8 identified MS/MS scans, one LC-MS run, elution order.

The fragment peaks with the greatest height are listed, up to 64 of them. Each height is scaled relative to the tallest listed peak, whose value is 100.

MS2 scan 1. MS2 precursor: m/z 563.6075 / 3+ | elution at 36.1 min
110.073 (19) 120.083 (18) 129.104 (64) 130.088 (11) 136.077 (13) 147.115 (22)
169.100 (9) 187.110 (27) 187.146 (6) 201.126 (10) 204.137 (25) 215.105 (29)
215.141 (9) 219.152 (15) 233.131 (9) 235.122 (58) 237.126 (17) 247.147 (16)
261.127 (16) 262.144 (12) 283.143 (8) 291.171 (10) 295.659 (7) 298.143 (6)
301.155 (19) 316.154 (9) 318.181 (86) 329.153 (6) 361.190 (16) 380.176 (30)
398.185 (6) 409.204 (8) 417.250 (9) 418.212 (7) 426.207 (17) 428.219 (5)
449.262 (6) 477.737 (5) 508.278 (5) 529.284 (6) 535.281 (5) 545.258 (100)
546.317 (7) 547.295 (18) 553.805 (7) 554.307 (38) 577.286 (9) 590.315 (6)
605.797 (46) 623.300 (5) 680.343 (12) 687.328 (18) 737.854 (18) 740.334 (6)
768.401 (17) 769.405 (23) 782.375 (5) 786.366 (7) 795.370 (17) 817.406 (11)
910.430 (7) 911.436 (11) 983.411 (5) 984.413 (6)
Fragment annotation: 110.07 H immonium; 120.08 F immonium; 129.10 y1-H2O; 130.09 y1-NH3; 136.08 Y immonium; 147.12 y1; 187.11 a2; 204.14 y2; 215.11 b2; 291.17 y3; 298.14 b3-H2O; 316.15 b3; 409.20 y9(2+); 477.74 y10(2+); 577.29 y13(2+); 605.80 y14(2+); 680.34 y8; 687.33 y15(2+); 737.85 y16(2+); 786.37 y17-H2O(2+); 795.37 y17(2+); 817.41 y9
Best candidate: VDTYGGAAHHGGGAFSGK [99%]
PTMs: none | Formula: C73H105N23O24 | Calculated monoisotopic mass: 1687.7703 Da

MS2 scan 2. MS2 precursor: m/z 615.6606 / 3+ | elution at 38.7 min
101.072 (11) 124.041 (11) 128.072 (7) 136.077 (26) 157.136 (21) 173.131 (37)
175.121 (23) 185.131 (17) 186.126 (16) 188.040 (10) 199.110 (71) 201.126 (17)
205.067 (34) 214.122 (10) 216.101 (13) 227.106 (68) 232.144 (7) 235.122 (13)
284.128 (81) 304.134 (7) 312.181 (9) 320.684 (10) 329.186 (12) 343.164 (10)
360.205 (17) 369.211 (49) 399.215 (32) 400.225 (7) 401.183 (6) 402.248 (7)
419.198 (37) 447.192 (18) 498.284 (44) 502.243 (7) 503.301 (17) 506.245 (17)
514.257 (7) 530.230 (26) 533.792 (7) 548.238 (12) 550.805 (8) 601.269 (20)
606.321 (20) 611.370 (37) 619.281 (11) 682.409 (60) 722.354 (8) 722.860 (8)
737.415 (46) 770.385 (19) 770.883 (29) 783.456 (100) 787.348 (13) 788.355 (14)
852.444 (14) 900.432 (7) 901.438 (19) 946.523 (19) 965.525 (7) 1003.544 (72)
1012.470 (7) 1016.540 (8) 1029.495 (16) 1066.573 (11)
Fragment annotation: 136.08 Y immonium; 157.14 a2; 175.12 y1; 185.13 b2; 232.14 y2; 320.68 y6(2+); 329.19 int(TAVG); 360.21 y7-H2O(2+); 369.21 y7(2+); 400.23 b4; 402.25 y4; 503.30 y5; 533.79 y10(2+); 606.32 y11-H2O(2+); 737.42 y7; 852.44 y8; 965.53 y9; 1066.57 y10
Best candidate: IANTTNYTIDPHTAVGR at M+1 [98%]
PTMs: none | Formula: C79H126N24O27 | Calculated monoisotopic mass: 1842.9224 Da

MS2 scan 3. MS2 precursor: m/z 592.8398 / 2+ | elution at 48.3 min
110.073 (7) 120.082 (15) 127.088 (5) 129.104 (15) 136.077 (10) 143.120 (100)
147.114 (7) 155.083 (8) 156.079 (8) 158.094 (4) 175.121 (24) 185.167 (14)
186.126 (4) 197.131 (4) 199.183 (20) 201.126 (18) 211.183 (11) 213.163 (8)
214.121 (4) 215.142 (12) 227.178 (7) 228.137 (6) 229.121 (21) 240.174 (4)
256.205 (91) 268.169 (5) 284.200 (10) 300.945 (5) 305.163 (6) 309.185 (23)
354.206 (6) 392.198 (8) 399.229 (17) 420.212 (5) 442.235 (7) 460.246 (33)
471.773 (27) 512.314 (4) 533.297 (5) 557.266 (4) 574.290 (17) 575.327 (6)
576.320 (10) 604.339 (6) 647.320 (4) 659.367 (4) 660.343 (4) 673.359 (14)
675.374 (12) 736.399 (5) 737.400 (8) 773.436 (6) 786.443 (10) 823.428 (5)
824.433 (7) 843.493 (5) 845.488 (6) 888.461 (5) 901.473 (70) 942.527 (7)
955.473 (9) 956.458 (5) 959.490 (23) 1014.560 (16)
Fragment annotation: 129.10 y1-H2O; 143.12 a1; 147.11 y1; 185.17 int(IV-CO); 186.13 int(VN-CO); 201.13 int(ID-CO); 213.16 int(IV); 214.12 int(VN); 229.12 int(ID); 256.21 a2; 284.20 b2; 399.23 b3; 442.24 y4-H2O; 460.25 y4; 512.31 b4; 557.27 y5-NH3; 574.29 y5; 673.36 y6; 786.44 y7; 901.47 y8; 1014.56 y9
Best candidate: [Carbamidomethyl]-LIDIVNPTDK [85%]
PTMs: carbamidomethylation on the N-terminus | Formula: C52H89N13O18 | Calculated monoisotopic mass: 1183.6449 Da

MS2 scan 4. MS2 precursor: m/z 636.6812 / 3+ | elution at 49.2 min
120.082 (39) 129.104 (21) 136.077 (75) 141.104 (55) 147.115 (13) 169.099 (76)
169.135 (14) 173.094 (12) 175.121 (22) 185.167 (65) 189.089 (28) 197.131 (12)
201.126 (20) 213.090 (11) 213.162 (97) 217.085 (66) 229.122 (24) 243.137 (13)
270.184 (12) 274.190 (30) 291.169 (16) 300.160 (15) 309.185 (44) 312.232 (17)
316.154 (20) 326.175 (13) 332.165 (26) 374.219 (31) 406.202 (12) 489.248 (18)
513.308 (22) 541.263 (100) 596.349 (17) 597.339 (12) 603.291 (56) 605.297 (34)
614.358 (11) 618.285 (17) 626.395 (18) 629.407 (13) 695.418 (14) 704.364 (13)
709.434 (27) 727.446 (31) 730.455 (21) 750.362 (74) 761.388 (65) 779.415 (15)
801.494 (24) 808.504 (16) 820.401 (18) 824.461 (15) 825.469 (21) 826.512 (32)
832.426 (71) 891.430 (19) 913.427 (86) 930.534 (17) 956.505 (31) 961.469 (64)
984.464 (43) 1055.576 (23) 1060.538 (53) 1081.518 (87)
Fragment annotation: 120.08 F immonium; 136.08 Y immonium; 175.12 y1; 326.18 b3-NH3; 332.17 int(PAY); 374.22 y3; 489.25 y4; 513.31 b5; 541.26 y9(2+); 603.29 y5; 626.40 b6; 709.43 b7-H2O; 727.45 b7; 750.36 y6; 808.50 b8-H2O; 826.51 b8; 913.43 y7; 984.46 y8; 1081.52 y9
Best candidate: VDKAVITVPAYFNDAQR at M+1 [99%]
PTMs: none | Formula: C86H135N23O26 | Calculated monoisotopic mass: 1905.9949 Da

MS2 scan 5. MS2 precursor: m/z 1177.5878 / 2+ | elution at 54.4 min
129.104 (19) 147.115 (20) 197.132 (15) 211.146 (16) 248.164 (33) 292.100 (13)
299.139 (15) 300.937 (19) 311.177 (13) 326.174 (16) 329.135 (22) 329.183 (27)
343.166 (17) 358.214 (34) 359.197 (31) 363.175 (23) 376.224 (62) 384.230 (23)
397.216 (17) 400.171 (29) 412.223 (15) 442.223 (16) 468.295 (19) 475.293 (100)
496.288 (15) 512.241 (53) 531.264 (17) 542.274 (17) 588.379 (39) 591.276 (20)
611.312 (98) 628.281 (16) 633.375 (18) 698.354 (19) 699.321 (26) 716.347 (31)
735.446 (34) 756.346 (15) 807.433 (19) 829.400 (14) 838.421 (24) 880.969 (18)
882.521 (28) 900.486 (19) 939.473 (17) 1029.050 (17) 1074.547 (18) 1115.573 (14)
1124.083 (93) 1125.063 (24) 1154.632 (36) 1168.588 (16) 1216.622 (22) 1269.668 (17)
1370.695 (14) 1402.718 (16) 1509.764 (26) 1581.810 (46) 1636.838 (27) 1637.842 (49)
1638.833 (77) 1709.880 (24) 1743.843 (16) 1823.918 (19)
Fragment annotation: 129.10 y1-H2O; 147.12 y1; 248.16 y2; 311.18 b4-H2O; 329.18 b4; 358.21 y3-H2O; 359.20 y3-NH3; 376.22 y3; 475.29 y4; 531.26 b6; 588.38 y5; 628.28 b7-NH3; 699.32 b8-NH3; 716.35 b8; 735.45 y6; 756.35 b9-NH3; 882.52 y7; 939.47 y18-NH3(2+); 1154.63 y10; 1168.59 p-H2O(2+); 1269.67 y11; 1581.81 y14; 1638.83 y15; 1709.88 y16; 1823.92 y17
Best candidate: GALSMANAGPNTN[Deamidated]GSQFFIVQTK [99%]
PTMs: deamidation on N13 | Formula: C102H160N28O34S | Calculated monoisotopic mass: 2353.1372 Da

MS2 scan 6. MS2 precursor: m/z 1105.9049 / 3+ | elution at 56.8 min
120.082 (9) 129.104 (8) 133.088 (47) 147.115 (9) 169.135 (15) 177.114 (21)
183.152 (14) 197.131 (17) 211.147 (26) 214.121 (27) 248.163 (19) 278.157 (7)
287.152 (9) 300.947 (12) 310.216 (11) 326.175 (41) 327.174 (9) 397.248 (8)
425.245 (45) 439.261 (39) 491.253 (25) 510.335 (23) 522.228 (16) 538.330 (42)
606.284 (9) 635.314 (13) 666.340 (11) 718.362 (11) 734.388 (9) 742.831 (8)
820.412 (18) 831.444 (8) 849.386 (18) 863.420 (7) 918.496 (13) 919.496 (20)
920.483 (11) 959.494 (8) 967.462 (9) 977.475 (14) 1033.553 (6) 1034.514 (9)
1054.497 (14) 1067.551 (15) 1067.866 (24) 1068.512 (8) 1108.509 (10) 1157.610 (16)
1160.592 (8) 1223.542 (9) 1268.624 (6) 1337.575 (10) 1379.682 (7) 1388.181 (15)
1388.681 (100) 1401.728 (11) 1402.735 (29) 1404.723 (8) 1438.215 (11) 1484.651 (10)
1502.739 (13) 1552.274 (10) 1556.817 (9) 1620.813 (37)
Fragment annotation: 129.10 y1-H2O; 147.12 y1; 183.15 a2; 211.15 b2; 248.16 y2; 310.22 b3; 326.18 int(PVE); 425.25 int(PVEV); 439.26 b4; 491.25 y5; 510.34 a5; 538.33 b5; 606.28 y6; 820.41 y8; 1067.55 y20(2+); 1160.59 y21(2+); 1379.68 y25-H2O(2+); 1388.68 y25(2+); 1438.22 y26(2+); 1502.74 y27(2+); 1552.27 y28(2+)
Best candidate: IPVEVPETEWAGREDITEQ[Deamidated]TLVTIDGADTK at M+2 [90%]
PTMs: deamidation on Q19 | Formula: C144H229N35O54 | Calculated monoisotopic mass: 3312.6249 Da

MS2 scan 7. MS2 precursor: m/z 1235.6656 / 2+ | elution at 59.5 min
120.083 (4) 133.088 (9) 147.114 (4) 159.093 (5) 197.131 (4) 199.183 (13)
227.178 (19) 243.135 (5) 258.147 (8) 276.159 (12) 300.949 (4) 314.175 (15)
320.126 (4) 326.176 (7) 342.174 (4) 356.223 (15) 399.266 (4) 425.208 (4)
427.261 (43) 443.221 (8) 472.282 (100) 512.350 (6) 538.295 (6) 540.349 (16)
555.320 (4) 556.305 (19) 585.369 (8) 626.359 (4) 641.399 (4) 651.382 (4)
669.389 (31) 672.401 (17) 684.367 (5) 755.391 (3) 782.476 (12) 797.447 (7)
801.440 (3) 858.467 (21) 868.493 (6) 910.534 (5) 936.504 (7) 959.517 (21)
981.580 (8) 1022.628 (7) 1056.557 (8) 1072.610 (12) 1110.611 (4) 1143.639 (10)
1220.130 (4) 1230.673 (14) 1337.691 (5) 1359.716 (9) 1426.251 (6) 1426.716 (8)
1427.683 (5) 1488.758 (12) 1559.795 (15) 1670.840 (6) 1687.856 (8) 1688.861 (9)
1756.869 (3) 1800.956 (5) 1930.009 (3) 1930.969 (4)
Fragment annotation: 147.11 y1; 197.13 int(PV); 199.18 a2; 227.18 b2; 243.14 int(IE); 258.15 y2-H2O; 276.16 y2; 314.18 int(IEA); 326.18 int(PVE); 356.22 b3; 399.27 a4; 427.26 b4; 443.22 int(EAIE); 472.28 y4; 512.35 a5; 540.35 b5; 585.37 y5; 641.40 a6; 651.38 b6-H2O; 669.39 b6; 672.40 y6; 782.48 b7; 801.44 y7; 858.47 y8; 910.53 b8; 959.52 y9; 981.58 b9; 1072.61 y10; 1110.61 b10; 1143.64 y11; 1230.67 y12; 1359.72 y13; 1488.76 y14; 1559.80 y15; 1670.84 y16-NH3; 1687.86 y16; 1688.86 y16 13C; 1800.96 y17
Best candidate: LIEAIELQAEESALTGESLPVEK at M+1 [99%]
PTMs: none | Formula: C108H181N25O40 | Calculated monoisotopic mass: 2468.2898 Da

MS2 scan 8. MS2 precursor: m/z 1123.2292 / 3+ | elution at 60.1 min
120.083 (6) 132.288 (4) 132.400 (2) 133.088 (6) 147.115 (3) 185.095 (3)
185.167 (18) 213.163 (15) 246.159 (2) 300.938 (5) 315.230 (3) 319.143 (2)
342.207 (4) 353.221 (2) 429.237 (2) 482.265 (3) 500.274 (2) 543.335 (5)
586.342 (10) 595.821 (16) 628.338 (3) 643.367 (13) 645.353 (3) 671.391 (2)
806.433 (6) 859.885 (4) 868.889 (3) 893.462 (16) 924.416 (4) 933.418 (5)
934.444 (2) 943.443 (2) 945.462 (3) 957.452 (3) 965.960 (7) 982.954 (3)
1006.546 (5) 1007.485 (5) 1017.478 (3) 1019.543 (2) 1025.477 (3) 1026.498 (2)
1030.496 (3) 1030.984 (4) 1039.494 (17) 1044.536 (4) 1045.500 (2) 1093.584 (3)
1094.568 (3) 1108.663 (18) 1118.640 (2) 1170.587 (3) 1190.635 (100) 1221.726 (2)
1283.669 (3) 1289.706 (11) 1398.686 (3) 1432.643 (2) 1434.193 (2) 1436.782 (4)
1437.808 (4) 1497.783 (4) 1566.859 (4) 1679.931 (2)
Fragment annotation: 120.08 F immonium; 147.12 y1; 185.10 int(PS); 185.17 a2; 213.16 b2; 319.14 int(GNF); 342.21 b3; 429.24 b4; 482.27 b5-H2O; 500.27 b5; 586.34 y5; 595.82 y11(2+); 628.34 b7; 643.37 y6; 645.35 y12(2+); 806.43 y7; 893.46 y8; 957.45 b18-NH3(2+); 965.96 b18(2+); 1006.55 y9; 1030.50 b19-H2O(2+); 1030.98 b19-NH3(2+); 1039.49 b19(2+); 1093.58 y10; 1170.59 b11; 1190.64 y11; 1283.67 b12; 1289.71 y12; 1398.69 b13; 1434.19 y26(2+); 1436.78 y13; 1497.78 b14
Best candidate: LVESAGAEYLHIDVM[Oxidation]DGNFVPSISYGPGWVK at M+1 [99%]
PTMs: oxidation on M15 | Formula: C154H228N36O47S | Calculated monoisotopic mass: 3365.6278 Da

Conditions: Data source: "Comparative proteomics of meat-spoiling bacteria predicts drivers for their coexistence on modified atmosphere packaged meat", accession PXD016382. Digestion enzyme: trypsin. The peptide ions were fragmented by HCD; the mass spectrometer was Q Exactive HF-X.